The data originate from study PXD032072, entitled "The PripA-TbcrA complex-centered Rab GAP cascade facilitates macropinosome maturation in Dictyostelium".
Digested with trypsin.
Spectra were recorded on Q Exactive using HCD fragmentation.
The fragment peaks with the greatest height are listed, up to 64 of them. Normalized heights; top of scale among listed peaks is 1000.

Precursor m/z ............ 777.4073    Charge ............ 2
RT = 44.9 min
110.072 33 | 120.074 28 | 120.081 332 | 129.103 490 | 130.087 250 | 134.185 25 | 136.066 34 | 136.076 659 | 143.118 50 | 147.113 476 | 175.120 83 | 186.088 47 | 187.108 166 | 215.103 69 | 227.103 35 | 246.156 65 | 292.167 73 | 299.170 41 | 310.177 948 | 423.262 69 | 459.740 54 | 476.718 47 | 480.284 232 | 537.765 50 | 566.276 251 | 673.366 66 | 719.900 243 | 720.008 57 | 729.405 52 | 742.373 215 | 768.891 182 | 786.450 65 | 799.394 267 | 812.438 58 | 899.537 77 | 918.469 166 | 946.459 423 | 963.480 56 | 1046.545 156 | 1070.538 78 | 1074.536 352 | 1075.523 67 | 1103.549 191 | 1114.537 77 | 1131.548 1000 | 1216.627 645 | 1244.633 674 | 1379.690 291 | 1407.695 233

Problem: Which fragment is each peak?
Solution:
  120.081 Imm-F
  129.103 y1-H2O
  130.087 y1-NH3
  136.076 Imm-Y
  147.113 y1
  186.088 internal QG
  187.108 a2
  215.103 b2
  292.167 y2-H2O
  299.170 internal QGL
  310.177 y2
  423.262 y3
  480.284 y4
  537.765 b9++
  566.276 b10++
  742.373 b6
  768.891 parent-NH3++
  799.394 b7
  812.438 y7
  918.469 a8
  946.459 b8
  1074.536 b9
  1103.549 a10
  1131.548 b10
  1244.633 b11
  1407.695 b12

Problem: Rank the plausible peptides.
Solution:
* DVLREEGFQGLYK (99%)

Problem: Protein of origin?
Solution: Mitochondrial substrate carrier family protein Z (mcfZ, Q54B67), residues 162 to 174.